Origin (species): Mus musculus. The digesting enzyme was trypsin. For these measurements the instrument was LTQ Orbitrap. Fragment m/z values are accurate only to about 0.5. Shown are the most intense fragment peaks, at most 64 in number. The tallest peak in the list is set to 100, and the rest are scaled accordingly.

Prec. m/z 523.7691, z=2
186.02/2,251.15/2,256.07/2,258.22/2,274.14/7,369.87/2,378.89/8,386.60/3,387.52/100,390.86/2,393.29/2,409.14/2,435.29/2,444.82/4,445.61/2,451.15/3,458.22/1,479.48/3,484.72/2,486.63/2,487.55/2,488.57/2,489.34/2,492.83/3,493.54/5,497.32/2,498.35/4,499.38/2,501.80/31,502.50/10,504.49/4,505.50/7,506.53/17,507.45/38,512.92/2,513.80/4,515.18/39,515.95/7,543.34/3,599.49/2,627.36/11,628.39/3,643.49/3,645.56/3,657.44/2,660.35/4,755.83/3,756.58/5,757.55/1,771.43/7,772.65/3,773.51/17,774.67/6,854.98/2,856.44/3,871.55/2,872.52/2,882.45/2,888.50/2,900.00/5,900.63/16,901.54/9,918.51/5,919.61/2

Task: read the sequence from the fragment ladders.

Given a precursor m/z of 523.7691 and a charge of 2+, the neutral mass equals 1045.524 Da.

y series read C-terminus first; origin at water plus a proton (19.018):
y 660.35: +641.33 = an unresolved gap
y 773.51: +113.16 = L/I
y 888.50: +114.99 = D
Between the last y ion and the whole peptide (MH+): 158.03 = T with the terminal +57.02

b-ion ladder, read starting at the N-terminus, from a single proton (1.007):
b2 274.14: +273.13 = a mass that would fit C(+57.02) + L/I, or S + W
b4 543.34: +269.20 = a mass that would fit L/I + R
b5 657.44: +114.10 = N
b6 771.43: +113.99 = N
b7 900.63: +129.20 = E
Between the last b ion and the whole peptide (MH+ - H2O): 127.89 = K/Q

Joining the ladders at b 543.34 and y 660.35: 156.15 = R

With a calculated mass of 1045.515 Da, [Carbamidomethyl]-TDLRNNEK is the matched peptide. Caveat: nothing in these steps tells L from I or K from Q.

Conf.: very likely, 85%
Peak assignments:
* 660.35 = y5
* 773.51 = y6
* 387.52 = y6 2+
* 888.50 = y7
* 444.82 = y7 2+
* 274.14 = b2
* 543.34 = b4
* 657.44 = b5
* 771.43 = b6
* 900.63 = b7
* 258.22 = y2-H2O
* 882.45 = b7-H2O
* 872.52 = a7
* 515.18 = parent-H2O 2+
* 774.67 = y6 M+1
* 901.54 = b7 M+1